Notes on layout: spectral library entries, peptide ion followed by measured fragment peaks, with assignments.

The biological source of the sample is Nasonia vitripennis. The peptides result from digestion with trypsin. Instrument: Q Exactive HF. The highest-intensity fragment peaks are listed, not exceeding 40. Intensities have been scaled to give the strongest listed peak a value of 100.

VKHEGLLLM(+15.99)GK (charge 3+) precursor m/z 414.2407
86.097|100 "immonium L/I"
110.071|22 "immonium H"
120.081|11
129.102|81 "y1-18"
130.086|15 "y1-17"
136.075|22
143.118|11
147.113|27 "y1"
169.097|35
173.128|9
175.120|10
180.102|9
204.134|30 "y2"
228.170|9 "b2"
231.124|15
246.180|30
268.165|38
287.170|20 "y3-64"
310.181|9
317.219|9
318.694|42
332.691|16 "b6(2+)"
344.975|9
349.653|17
351.169|28 "y3"
352.725|9
375.236|27
400.255|30 "y4-64"
404.696|29
405.191|33
464.253|61 "y4"
475.277|10 "y9-64(2+)"
507.277|14 "y9(2+)"
513.342|18 "y5-64"
565.308|13
571.322|14 "y10(2+)"
577.336|33 "y5"
593.298|8
664.378|19 "b6"
777.461|9 "b7"
P(correct): 99%

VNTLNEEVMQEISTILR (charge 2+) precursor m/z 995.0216
175.119|19 "y1"
185.165|7
187.144|7
214.118|30 "b2"
216.098|10 "int. NT"
244.092|11 "int. NE"
288.202|18 "y2"
297.155|37 "b3-18"
311.171|8 "int. NTL-18"
315.166|52 "b3"
329.181|10 "int. NTL"
373.135|9 "int. NEE"
382.245|7
401.287|12 "y3"
410.240|13 "b4-18"
472.198|7
502.334|15 "y4"
525.268|11 "b5-17"
541.300|9
542.297|11 "b5"
589.366|50 "y5"
654.308|12 "b6-17"
671.336|8 "b6"
702.450|28 "y6"
765.341|8
782.365|7 "b7-18"
783.351|16 "b7-17"
800.376|8 "b7"
831.494|35 "y7"
882.421|11 "b8-17"
942.533|7
943.545|9
959.551|50 "y8"
1090.591|100 "y9"
1189.661|61 "y10"
1318.703|54 "y11"
1447.743|36 "y12"
1544.763|11 "y13-17"
1561.790|71 "y13"
1674.873|13 "y14"
P(correct): 99%

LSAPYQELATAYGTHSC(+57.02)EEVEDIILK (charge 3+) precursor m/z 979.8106
233.128|33 "int. PY-28"
254.149|27 "b3-18"
260.196|24 "y2"
261.123|22 "int. PY"
284.196|51
369.285|16
373.279|13 "y3"
376.218|20
389.181|34 "int. PYQ"
444.225|18
486.363|17 "y4"
518.222|24 "int. PYQE"
590.354|14
631.306|17 "int. PYQEL"
702.339|17
758.388|16
815.395|17 "y14(2+)"
820.439|28
889.431|36 "y23(3+)"
896.920|20 "y15(2+)"
913.110|16 "y24(3+)"
932.444|21 "y16(2+)"
982.965|31 "y17(2+)"
1018.482|46 "y18(2+)"
1030.577|37
1075.026|30 "y19(2+)"
1075.527|43 "y19(2+) isotope"
1087.597|100 "y9"
1091.457|17
1139.555|35 "y20(2+)"
1195.068|21 "y21-17(2+)"
1200.691|16
1203.579|28 "y21(2+)"
1257.713|31
1285.109|17 "y22(2+)"
1333.632|29 "y23(2+)"
1344.739|20
1401.758|52
1561.790|54
1629.779|14 "y14"
P(correct): 99%

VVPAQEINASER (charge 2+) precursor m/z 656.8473
101.071|15 "immonium Q"
110.071|28
120.081|17
126.055|8
129.102|60
136.075|26
138.054|14
141.102|21 "int. PA-28"
147.113|14
169.097|28 "int. PA"
171.149|31 "a2"
173.128|12
175.119|12 "y1"
185.164|8
199.144|14 "b2"
200.104|12 "int. AQ"
201.123|9
233.165|15
244.165|32
297.154|20 "int. PAQ"
310.175|8
426.200|16 "int. PAQE"
464.727|9 "y8-18(2+)"
494.265|8
510.231|8
549.267|9 "y10-17(2+)"
557.777|100 "y10(2+)"
576.271|24 "y5"
607.319|8 "y11(2+)"
638.327|10
639.319|14
689.360|27 "y6"
739.359|11
818.400|29 "y7"
946.461|33 "y8"
963.359|8
1017.495|26 "y9"
1051.456|15
1111.550|13
1114.543|36 "y10"
P(correct): 99%